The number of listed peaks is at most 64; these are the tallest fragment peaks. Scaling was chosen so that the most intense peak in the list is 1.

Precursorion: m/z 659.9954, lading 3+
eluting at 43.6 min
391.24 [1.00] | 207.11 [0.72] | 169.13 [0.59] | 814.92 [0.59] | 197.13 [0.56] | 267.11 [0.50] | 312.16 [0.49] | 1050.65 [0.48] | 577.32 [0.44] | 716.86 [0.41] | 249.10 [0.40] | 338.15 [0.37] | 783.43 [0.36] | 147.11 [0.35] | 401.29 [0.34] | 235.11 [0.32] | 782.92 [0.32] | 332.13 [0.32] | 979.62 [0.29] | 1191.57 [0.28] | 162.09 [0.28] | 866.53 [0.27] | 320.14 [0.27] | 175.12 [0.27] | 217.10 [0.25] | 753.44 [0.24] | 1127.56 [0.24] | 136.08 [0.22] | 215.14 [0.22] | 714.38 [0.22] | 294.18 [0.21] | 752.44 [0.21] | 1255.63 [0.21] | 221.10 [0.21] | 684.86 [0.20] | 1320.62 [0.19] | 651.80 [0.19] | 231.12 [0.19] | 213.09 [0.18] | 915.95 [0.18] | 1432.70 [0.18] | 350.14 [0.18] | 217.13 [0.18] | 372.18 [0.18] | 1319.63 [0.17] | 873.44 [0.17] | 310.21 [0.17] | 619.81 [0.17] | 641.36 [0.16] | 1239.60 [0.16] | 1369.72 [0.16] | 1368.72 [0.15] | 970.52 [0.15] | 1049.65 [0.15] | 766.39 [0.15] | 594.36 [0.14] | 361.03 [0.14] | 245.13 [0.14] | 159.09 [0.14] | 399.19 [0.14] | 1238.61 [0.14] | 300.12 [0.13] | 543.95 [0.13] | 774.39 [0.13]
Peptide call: FSDPVIQSDM[Oxidation]KHWPFK (99%)
Explained intensity: 49% | Bond coverage: 12 of 15 | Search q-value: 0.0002 | Protein: Heat shock cognate 70 kDa protein 2 (hspE-1, Q557E0) | Residues: 76-91 | Order not fixed by the main ion series: S8-K11
Ions assigned:
m/z 147.11: y1
m/z 159.09: imm W
m/z 207.11: a2
m/z 217.10: b2-H2O
m/z 235.11: b2
m/z 294.18: y2
m/z 300.12: internal SDP
m/z 310.21: internal PVI
m/z 312.16: internal DPV
m/z 332.13: b3-H2O
m/z 350.14: b3
m/z 391.24: y3
m/z 399.19: internal SDPV
m/z 577.32: y4
m/z 651.80: y10-NH3^2
m/z 684.86: y11-CH4SO^2
m/z 714.38: y5
m/z 716.86: y11^2
m/z 766.39: y12^2
m/z 782.92: y13-CH4SO^2
m/z 783.43: y13-CH4SO^2 iso1
m/z 814.92: y13^2
m/z 915.95: y15^2
m/z 1127.56: y9-CH4SO
m/z 1191.57: y9
m/z 1255.63: y10-CH4SO
m/z 1319.63: y10
m/z 1432.70: y11

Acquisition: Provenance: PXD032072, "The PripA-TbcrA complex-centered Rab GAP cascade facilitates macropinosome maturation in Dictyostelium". Sample species: Dictyostelium discoideum. enzyme=trypsin. Peptides were fragmented with HCD and the spectra were recorded on Q Exactive.